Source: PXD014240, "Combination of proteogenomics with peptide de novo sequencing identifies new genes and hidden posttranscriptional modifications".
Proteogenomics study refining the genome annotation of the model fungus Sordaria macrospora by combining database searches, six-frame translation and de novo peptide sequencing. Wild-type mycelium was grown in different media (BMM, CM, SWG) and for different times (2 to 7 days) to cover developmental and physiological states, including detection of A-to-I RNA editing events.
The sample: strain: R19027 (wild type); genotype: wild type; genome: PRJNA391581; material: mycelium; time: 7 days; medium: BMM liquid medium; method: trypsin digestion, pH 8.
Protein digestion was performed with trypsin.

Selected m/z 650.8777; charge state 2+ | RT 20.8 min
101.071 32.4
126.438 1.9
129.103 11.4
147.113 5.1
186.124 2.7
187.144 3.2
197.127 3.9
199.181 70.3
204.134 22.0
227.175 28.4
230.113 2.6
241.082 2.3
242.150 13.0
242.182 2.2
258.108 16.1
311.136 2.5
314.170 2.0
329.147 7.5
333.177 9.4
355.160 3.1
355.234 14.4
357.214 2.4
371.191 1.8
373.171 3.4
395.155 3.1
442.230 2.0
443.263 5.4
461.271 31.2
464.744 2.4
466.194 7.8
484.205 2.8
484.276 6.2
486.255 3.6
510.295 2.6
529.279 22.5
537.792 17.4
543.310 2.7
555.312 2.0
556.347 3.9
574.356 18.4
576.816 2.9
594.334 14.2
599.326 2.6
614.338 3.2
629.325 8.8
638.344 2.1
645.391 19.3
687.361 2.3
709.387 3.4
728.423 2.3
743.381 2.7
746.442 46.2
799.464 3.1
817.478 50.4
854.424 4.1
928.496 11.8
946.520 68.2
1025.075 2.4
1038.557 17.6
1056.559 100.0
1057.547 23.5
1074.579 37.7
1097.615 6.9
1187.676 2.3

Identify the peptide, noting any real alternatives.
LLQEATAIKEGK 99%

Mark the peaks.
y1 (147.113), y2 (204.134), y3 (333.177), y4 (461.271), y5 (574.356), y6 (645.391), y7 (746.442), y8 (817.478), y9 (946.520), y10 (1074.579), y10++ (537.792), y11++ (594.334), b2 (227.175), b3 (355.234), b4 (484.276), b5 (555.312), b10 (1097.615), y1-H2O (129.103), y2-H2O (186.124), y4-H2O (443.263), y5-H2O (556.347), y7-H2O (728.423), y8-H2O (799.464), y10-H2O (1056.559), y10-NH3 (1057.547), y10-NH3++ (529.279), b6-H2O (638.344), b7-H2O (709.387), a2 (199.181), int QE-CO (230.113), int LQ (242.150), int QE (258.108), int QEA-H2O (311.136), int QEA (329.147), int ATAI (357.214), int LQE (371.191), int EATA (373.171), int LQEA (442.230), immonium Q (101.071)